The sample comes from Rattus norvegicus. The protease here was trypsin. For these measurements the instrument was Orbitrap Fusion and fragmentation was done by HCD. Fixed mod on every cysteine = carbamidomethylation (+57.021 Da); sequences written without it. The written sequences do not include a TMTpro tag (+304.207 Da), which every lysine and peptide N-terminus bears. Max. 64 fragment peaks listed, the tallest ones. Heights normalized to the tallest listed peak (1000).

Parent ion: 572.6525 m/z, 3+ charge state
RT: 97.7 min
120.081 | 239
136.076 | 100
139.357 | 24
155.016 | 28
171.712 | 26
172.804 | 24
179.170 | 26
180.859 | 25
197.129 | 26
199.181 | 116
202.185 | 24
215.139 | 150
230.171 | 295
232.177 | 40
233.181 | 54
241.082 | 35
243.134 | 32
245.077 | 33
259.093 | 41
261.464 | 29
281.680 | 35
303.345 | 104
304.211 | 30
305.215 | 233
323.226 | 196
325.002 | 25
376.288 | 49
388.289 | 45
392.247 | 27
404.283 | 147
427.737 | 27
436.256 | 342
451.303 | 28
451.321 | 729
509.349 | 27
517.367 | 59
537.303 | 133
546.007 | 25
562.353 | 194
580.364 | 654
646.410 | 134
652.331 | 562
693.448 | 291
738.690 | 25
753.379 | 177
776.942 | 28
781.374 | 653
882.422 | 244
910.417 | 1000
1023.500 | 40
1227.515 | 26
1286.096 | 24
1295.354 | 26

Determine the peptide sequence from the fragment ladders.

For precursor m/z 572.6525 and charge 3+: neutral mass 1714.936 Da.

y ladder as read from the C-terminus, with water plus a proton (19.018) as the base:
y1 451.321: +432.303 = K(+304.21)
y2 580.364: +129.043 = E
y3 693.448: +113.084 = L/I
Step from the final y ion to the whole peptide (MH+): 1022.49 = a stretch that the mass alone does not identify

b-ion series, N-terminus onward, starting at 1.007 (a proton):
b1 436.256: +435.249 = M with the terminal +304.21
b2 537.303: +101.047 = T
b3 652.331: +115.028 = D
b4 781.374: +129.043 = E
b5 910.417: +129.043 = E
b6 1023.500: +113.083 = L/I
The whole peptide (MH+ - H2O) lies 674.43 above the last b ion, matching a stretch that the mass alone does not identify

Peptide: MTDEEILEK | calculated mass: 1714.931 Da. Telling L from I takes more than these masses.

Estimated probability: 99%
Fragment matches: internal EI-CO (215.139), internal EE-H2O (241.082), internal EI (243.134), internal DE (245.077), internal EE (259.093), y2-H2O^2 (281.680), cleaved tag (305.215), b1 (436.256), y1 (451.321), b2 (537.303), y2-H2O (562.353), y2 (580.364), b3 (652.331), y3 (693.448), a4 (753.379), b4 (781.374), a5 (882.422), b5 (910.417), b6 (1023.500)